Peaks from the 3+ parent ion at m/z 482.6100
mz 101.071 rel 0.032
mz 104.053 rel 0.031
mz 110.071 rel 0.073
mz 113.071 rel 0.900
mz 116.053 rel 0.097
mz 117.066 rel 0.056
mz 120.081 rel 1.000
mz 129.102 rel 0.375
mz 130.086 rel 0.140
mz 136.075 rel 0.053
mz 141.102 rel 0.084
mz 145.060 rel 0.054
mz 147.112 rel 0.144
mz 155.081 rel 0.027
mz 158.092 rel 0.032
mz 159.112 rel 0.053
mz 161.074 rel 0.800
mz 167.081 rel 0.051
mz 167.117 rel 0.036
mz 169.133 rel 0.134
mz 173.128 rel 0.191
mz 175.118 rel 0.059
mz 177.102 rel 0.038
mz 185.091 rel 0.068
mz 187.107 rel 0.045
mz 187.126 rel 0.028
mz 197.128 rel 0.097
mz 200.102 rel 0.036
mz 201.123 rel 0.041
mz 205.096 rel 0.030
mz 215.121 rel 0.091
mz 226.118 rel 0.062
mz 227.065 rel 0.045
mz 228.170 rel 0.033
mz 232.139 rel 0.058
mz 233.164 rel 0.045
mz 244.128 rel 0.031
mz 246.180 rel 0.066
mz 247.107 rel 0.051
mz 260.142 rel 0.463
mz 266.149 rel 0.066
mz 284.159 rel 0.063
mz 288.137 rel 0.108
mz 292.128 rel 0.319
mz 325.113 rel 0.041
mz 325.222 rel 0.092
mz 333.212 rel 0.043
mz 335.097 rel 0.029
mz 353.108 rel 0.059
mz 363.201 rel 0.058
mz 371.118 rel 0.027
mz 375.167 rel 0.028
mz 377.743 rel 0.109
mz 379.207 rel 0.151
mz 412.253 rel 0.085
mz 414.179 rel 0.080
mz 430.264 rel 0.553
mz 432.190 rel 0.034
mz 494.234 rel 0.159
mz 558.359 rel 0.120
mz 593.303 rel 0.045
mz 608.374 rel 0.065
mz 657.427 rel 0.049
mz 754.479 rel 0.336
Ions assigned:
104.053 → immonium M
117.066 → SG-CO internal
120.081 → immonium F
129.102 → y1-H2O
130.086 → y1-NH3
145.060 → SG internal
147.112 → y1
159.112 → VS-CO internal
161.074 → a1
167.081 → PS-H2O internal
169.133 → PV-CO internal
177.102 → GF-CO internal
185.091 → PS internal
187.107 → VS internal
197.128 → PV internal
205.096 → GF internal
226.118 → VSG-H2O internal
228.170 → y2-H2O
244.128 → VSG internal
246.180 → y2
260.142 → a2
266.149 → PSV-H2O internal
284.159 → PSV internal
288.137 → b2
292.128 → SGF internal
325.222 → PVK internal
333.212 → y3
375.167 → b3
377.743 → y7²⁺
412.253 → y4-H2O
414.179 → b4-H2O
430.264 → y4
432.190 → b4
558.359 → y5
608.374 → PVKPSV internal
657.427 → y6
754.479 → y7
ID: (cam)-MVSGFIPVKPSVK, fair
Precursor neutral mass: 1444.808 Da

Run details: Sample source (organism): Rattus norvegicus. Sample details: method: nanoLC-MS/MS, data-dependent acquisition, label-free. Digestion enzyme: trypsin.